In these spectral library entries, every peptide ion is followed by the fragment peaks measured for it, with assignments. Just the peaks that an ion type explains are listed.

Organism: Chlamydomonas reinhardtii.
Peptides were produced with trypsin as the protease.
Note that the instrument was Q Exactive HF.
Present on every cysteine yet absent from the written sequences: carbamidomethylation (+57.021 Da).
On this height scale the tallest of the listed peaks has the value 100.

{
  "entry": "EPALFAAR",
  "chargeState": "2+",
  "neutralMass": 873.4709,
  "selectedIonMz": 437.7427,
  "peaks": {"120.081": [2, "imm F"], "143.081": [1, "internal AA"], "158.093": [3, "y1-NH3"], "175.119": [12, "y1"], "209.092": [8, "b2-H2O"], "219.112": [2, "internal FA"], "229.131": [4, "y2-NH3"], "246.156": [5, "y2"], "290.150": [2, "internal FAA"], "300.167": [6, "y3-NH3"], "317.193": [26, "y3"], "332.194": [3, "internal ALF"], "393.212": [3, "b4-H2O"], "447.235": [8, "y4-NH3"], "464.261": [100, "y4"], "577.346": [38, "y5"], "648.383": [83, "y6"]}
}
Conf.: firm

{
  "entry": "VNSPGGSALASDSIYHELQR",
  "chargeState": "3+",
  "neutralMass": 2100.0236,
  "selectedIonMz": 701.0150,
  "peaks": {"136.076": [2, "imm Y"], "175.120": [3, "y1"], "197.092": [2, "b2-NH3"], "202.082": [1, "internal NS"], "212.103": [1, "internal PGG"], "214.119": [5, "b2"], "273.119": [1, "internal GGSA"], "284.124": [1, "b3-NH3"], "299.136": [2, "internal NSP"], "301.154": [3, "b3"], "303.178": [1, "y2"], "341.684": [2, "y5^2"], "370.174": [2, "internal PGGSA"], "416.264": [4, "y3"], "423.217": [3, "y6^2"], "483.257": [2, "internal PGGSAL"], "523.274": [2, "y8^2"], "545.305": [11, "y4"], "600.970": [5, "y17^3"], "624.308": [8, "y10^2"], "659.824": [10, "y11^2"], "682.354": [53, "y5"], "716.370": [7, "y12^2"], "751.887": [3, "y13^2"], "845.428": [49, "y6"], "852.424": [15, "y16^2"], "900.947": [27, "y17^2"], "940.496": [15, "y7-H2O"], "958.508": [12, "y7"], "1045.545": [43, "y8"], "1160.567": [18, "y9"], "1247.603": [80, "y10"], "1318.633": [100, "y11"], "1431.725": [24, "y12"]}
}
Conf.: firm